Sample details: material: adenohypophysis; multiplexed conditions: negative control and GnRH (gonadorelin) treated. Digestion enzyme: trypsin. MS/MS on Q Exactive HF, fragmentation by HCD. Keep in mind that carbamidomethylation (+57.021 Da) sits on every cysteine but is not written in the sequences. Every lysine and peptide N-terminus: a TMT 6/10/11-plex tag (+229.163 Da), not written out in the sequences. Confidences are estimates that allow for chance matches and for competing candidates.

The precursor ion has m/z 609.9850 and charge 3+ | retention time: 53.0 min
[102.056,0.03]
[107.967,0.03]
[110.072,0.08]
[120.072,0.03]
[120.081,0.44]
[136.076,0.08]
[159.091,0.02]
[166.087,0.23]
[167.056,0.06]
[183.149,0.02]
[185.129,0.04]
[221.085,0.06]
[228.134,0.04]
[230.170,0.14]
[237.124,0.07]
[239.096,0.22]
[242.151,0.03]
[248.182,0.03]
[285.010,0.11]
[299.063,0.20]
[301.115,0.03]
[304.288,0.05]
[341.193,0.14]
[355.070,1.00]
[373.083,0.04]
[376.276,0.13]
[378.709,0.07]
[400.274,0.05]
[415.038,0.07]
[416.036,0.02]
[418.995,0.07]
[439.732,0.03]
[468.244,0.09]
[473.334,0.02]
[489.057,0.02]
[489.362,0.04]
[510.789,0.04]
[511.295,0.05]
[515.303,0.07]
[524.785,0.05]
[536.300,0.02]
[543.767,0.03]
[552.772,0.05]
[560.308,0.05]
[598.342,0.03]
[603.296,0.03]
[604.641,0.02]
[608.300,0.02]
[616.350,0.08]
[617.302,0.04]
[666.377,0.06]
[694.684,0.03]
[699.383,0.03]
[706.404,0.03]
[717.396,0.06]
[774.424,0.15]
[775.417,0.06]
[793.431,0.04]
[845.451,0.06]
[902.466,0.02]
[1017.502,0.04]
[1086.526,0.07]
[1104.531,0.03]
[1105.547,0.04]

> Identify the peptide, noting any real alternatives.
AVDTTGAGDSFVGALAF, probability 99%

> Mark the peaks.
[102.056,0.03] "?"
[107.967,0.03] "?"
[110.072,0.08] "?"
[120.072,0.03] "?"
[120.081,0.44] "immonium F"
[136.076,0.08] "?"
[159.091,0.02] "?"
[166.087,0.23] "y1+"
[167.056,0.06] "?"
[183.149,0.02] "?"
[185.129,0.04] "?"
[221.085,0.06] "?"
[228.134,0.04] "internal VGA"
[230.170,0.14] "whole tag"
[237.124,0.07] "y2+"
[239.096,0.22] "?"
[242.151,0.03] "internal GAL"
[248.182,0.03] "?"
[285.010,0.11] "?"
[299.063,0.20] "?"
[301.115,0.03] "internal GAGD"
[304.288,0.05] "?"
[341.193,0.14] "?"
[355.070,1.00] "?"
[373.083,0.04] "?"
[376.276,0.13] "?"
[378.709,0.07] "?"
[400.274,0.05] "b2+"
[415.038,0.07] "?"
[416.036,0.02] "?"
[418.995,0.07] "?"
[439.732,0.03] "?"
[468.244,0.09] "?"
[473.334,0.02] "?"
[489.057,0.02] "?"
[489.362,0.04] "?"
[510.789,0.04] "?"
[511.295,0.05] "?"
[515.303,0.07] "b3+"
[524.785,0.05] "?"
[536.300,0.02] "?"
[543.767,0.03] "?"
[552.772,0.05] "?"
[560.308,0.05] "?"
[598.342,0.03] "b4-H2O+"
[603.296,0.03] "?"
[604.641,0.02] "?"
[608.300,0.02] "?"
[616.350,0.08] "b4+"
[617.302,0.04] "?"
[666.377,0.06] "?"
[694.684,0.03] "?"
[699.383,0.03] "b5-H2O+"
[706.404,0.03] "?"
[717.396,0.06] "b5+"
[774.424,0.15] "b6+"
[775.417,0.06] "?"
[793.431,0.04] "y8-H2O+"
[845.451,0.06] "b7+"
[902.466,0.02] "b8+"
[1017.502,0.04] "b9+"
[1086.526,0.07] "b10-H2O+"
[1104.531,0.03] "b10+"
[1105.547,0.04] "?"

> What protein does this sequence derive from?
Ribokinase (Rbks, A6HA35), residues 262 to 278.

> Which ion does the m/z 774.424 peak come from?
The peak at m/z 774.424 is the ion b6+, which here means the first 6 residues (AVDTTG), charge 1+.